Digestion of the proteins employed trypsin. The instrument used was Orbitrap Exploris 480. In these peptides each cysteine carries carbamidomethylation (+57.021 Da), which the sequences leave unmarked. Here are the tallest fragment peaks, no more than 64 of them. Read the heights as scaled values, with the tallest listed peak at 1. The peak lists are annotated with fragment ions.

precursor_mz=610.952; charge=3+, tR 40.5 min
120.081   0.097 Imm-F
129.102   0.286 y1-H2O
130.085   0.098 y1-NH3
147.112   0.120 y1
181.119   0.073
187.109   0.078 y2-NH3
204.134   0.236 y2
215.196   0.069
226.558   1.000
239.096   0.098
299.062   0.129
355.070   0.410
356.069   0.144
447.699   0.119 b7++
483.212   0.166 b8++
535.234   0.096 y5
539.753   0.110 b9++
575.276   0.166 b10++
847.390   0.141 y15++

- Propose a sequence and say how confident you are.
  1. HWDRSPDALAFSEDGK	very strong, 99%